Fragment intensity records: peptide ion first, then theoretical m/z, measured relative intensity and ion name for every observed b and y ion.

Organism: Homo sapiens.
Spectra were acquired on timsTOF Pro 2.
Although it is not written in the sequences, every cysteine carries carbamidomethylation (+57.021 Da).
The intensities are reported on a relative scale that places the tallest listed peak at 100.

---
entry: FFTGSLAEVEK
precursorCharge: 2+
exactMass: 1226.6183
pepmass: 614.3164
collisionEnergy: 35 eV
Mz: [1080.5571,933.4888,832.4411,775.4196,688.3876,575.3035,504.2664,375.2238,295.1441]
ab: [18,37,45,54,50,53,100,54,30]
ion: ["y10","y9","y8","y7","y6","y5","y4","y3","b2"]

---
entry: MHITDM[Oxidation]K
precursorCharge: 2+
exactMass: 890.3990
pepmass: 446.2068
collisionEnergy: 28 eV
Mz: [760.3658,745.3008,623.3069,598.2654,510.2228,409.1751,382.1907,294.1482,269.1067]
ab: [46,98,100,53,61,57,29,19,86]
ion: ["y6","b6","y5","b5","y4","y3","b3","y2","b2"]

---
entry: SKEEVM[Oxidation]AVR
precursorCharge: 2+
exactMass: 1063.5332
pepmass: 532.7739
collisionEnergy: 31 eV
Mz: [849.4135,720.3709,720.3232,591.3283,492.2599,474.2195]
ab: [27,42,89,40,100,51]
ion: ["y7","y6","b6","y5","y4","b4"]

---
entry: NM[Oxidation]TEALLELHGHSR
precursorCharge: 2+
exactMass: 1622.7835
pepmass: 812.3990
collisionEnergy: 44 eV
Mz: [1362.7124,1261.6648,1132.6222,1061.5851,948.5010,918.4237,706.3743,676.2971,593.2903,563.2130,456.2314,262.1510,262.0856]
ab: [30,54,83,43,75,40,50,47,100,52,52,39,55]
ion: ["y12","y11","y10","y9","y8","b8","y6","b6","y5","b5","y4","y2","b2"]

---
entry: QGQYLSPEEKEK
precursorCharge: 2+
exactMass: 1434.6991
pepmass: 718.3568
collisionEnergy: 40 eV
Mz: [1307.6478,1289.6008,1250.6263,1122.5677,1032.4633,959.5044,846.4203,759.3883,677.3253,590.2933,533.2930,477.2092,404.2504,314.1459]
ab: [30,20,40,36,43,58,40,63,51,71,73,57,100,67]
ion: ["y11","b11","y10","y9","b9","y8","y7","y6","b6","b5","y4","b4","y3","b3"]

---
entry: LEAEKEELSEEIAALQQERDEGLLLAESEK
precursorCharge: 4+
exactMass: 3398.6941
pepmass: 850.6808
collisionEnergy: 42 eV
Mz: [1287.5951,1286.1610,1229.6190,1221.0875,1158.5525,1121.5817,1099.0527,1088.5834,1057.0604,1029.5099,1000.5184,964.9998,959.5408,956.4810,942.4778,929.4813,892.4517,872.9392,829.3938,828.4224,808.9099,789.4352,744.8807,736.3618,700.8432,700.3512,680.3594,676.3512,644.3011,579.7798,571.3086,563.2672,492.2300,443.2137,363.1874,314.1711]
ab: [73,40,27,33,23,25,26,23,37,25,37,34,69,48,29,100,47,38,24,46,46,43,58,44,48,22,32,24,43,11,39,63,45,31,41,42]
ion: ["b11","y23²⁺","y22²⁺","b21²⁺","b10","y20²⁺","b19²⁺","y10","y19²⁺","b9","y18²⁺","y17²⁺","y9","b17²⁺","b8","y16²⁺","b16²⁺","y15²⁺","b7","b15²⁺","y14²⁺","y7","y13²⁺","b13²⁺","b12²⁺","b6","y12²⁺","y6","b11²⁺","b10²⁺","b5","y5","y4","b4","y3","b3"]

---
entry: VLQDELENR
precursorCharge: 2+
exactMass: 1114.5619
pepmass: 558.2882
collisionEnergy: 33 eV
Mz: [1016.5007,903.4166,775.3581,660.3311,531.2885,456.2453,418.2045,213.1598]
ab: [65,70,93,100,82,64,83,72]
ion: ["y8","y7","y6","y5","y4","b4","y3","b2"]

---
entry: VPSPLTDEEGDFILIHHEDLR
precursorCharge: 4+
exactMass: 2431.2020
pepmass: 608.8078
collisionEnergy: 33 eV
Mz: [1140.5055,1032.5585,1025.4786,968.4571,919.4744,919.4394,839.4146,806.3904,797.4046,732.8834,710.3719,704.3726,669.3315,646.8591,595.3450,573.3250,532.2725,516.7829,494.2973,403.6988,403.2299,288.2030]
ab: [62,12,36,42,29,75,25,100,55,50,55,50,30,64,20,66,61,47,47,58,59,48]
ion: ["b11","y8","b10","b9","y7","y15²⁺","b8","y6","y13²⁺","y12²⁺","b7","y11²⁺","y5","y10²⁺","b6","y9²⁺","y4","y8²⁺","b5","y6²⁺","y3","y2"]

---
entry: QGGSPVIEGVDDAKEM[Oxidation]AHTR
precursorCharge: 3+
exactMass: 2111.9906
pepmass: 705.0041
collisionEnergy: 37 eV
Mz: [1345.6165,1189.5266,992.9733,959.4727,892.4358,843.9094,825.4101,815.3749,794.3752,768.3887,760.3406,737.8332,673.3119,644.8011,631.2980,595.2670,537.7535,444.7214,427.1936,413.2256]
ab: [75,29,86,12,50,24,38,45,73,18,11,94,63,79,58,23,100,46,62,45]
ion: ["y12","y10","y19²⁺","y8","y16²⁺","y15²⁺","b9","b16²⁺","y14²⁺","b8","y6","y13²⁺","y12²⁺","y11²⁺","y5","y10²⁺","y9²⁺","y7²⁺","b5","y3"]